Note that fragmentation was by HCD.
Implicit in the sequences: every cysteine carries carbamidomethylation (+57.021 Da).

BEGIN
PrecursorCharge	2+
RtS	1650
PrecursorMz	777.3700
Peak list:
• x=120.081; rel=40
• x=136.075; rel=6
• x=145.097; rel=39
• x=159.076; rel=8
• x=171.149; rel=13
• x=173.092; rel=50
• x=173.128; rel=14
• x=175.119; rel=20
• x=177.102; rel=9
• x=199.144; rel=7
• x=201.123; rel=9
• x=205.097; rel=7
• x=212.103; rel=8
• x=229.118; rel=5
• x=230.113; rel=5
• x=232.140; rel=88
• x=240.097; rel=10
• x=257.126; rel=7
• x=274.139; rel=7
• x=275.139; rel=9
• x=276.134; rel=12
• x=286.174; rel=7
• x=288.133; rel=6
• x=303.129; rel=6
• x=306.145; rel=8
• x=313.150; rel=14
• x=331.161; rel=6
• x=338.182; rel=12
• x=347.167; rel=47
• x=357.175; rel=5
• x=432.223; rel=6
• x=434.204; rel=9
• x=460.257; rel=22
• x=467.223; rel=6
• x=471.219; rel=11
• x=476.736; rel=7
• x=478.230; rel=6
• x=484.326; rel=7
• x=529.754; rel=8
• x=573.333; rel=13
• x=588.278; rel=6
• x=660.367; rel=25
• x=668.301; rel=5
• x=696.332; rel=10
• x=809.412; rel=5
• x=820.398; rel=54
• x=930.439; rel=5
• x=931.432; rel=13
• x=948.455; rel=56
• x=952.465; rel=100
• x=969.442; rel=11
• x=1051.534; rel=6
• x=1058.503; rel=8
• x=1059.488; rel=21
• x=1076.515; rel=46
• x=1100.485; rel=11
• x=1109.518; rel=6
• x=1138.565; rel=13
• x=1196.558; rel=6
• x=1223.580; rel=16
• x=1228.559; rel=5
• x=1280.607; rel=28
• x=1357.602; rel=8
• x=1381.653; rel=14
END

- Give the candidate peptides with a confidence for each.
  TATGFQQCSLIDGR, 99%

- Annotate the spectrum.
  * 120.081 = Imm-F
* 145.097 = a2
* 159.076 = internal-TG
* 173.092 = b2
* 173.128 = internal-SL-CO
* 175.119 = y1
* 177.102 = internal-GF-CO
* 201.123 = internal-SL
* 205.097 = internal-GF
* 212.103 = internal-ATG-H2O
* 229.118 = internal-ID
* 230.113 = internal-ATG
* 232.140 = y2
* 257.126 = internal-QQ
* 274.139 = b3
* 276.134 = internal-FQ
* 288.133 = internal-TGF-H2O
* 306.145 = internal-TGF
* 313.150 = b4-H2O
* 331.161 = b4
* 347.167 = y3
* 434.204 = internal-TGFQ
* 478.230 = b5
* 529.754 = y9-H2O++
* 573.333 = y5
* 588.278 = b6-H2O
* 660.367 = y6
* 820.398 = y7
* 930.439 = y8-H2O
* 931.432 = y8-NH3
* 948.455 = y8
* 1058.503 = y9-H2O
* 1059.488 = y9-NH3
* 1076.515 = y9
* 1223.580 = y10
* 1280.607 = y11
* 1381.653 = y12

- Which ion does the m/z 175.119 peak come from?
  Peak at m/z 175.119, assigned y1: the last residue (R), charge 1+.

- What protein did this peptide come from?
  Delta and Notch-like epidermal growth factor-related receptor (DNER, Q8NFT8), residues 243 to 256.

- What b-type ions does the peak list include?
  b2, b3, b4 and b5.

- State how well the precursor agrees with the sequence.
  The mass error is -3.2 ppm, as the calculated m/z is 777.3725.